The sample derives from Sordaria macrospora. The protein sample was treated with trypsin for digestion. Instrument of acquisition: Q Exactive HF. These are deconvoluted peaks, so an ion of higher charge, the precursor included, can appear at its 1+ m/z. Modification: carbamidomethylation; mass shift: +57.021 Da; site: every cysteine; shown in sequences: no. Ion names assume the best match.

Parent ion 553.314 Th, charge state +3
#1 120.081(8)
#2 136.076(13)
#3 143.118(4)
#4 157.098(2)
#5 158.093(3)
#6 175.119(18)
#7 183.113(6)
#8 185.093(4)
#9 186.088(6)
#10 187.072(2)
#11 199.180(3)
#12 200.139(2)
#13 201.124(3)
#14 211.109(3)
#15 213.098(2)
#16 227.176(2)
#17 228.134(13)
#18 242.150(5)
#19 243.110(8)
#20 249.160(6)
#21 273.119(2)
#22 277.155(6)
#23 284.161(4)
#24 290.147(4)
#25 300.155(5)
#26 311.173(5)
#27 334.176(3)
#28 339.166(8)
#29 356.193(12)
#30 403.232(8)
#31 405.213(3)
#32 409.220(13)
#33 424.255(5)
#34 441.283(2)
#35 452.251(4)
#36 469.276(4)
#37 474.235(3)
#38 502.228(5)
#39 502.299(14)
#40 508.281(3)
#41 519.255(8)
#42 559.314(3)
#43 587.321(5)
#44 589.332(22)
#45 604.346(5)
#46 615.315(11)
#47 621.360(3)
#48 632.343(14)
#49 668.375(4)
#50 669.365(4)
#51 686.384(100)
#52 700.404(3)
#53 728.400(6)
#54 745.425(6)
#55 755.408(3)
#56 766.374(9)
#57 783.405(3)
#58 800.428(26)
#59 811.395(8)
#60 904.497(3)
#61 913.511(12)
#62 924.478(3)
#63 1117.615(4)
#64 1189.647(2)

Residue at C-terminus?
Arginine [R].

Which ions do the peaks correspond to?
686.384 (y6), 800.428 (y7), 589.332 (y5), 175.119 (y1), 502.299 (y4), 632.343 (b6), 228.134 (b2), 136.076 (immonium Y), 356.193 (b4), 913.511 (y8), 615.315 (b6-NH3), 403.232 (y3), 339.166 (b4-NH3), 243.110 (int. NAG), 745.425 (b7), 249.160 (int. IY-CO), 277.155 (int. IY), 728.400 (b7-NH3), 186.088 (int. NA), 604.346 (a6), 242.150 (int. AGI), 668.375 (y6-H2O), 452.251 (b5-NH3), 185.093 (int. PS), 284.161 (int. PSV), 469.276 (b5), 290.147 (y2), 783.405 (y7-NH3), 405.213 (int. AGIY), 199.180 (int. IL-CO), 334.176 (int. GIY), 211.109 (b2-NH3), 158.093 (y1-NH3), 273.119 (y2-NH3), 441.283 (a5), 157.098 (int. PS-CO), 227.176 (int. IL), 200.139 (a2)

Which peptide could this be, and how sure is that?
1) INAGIYILNPSVIDR - confident, 98%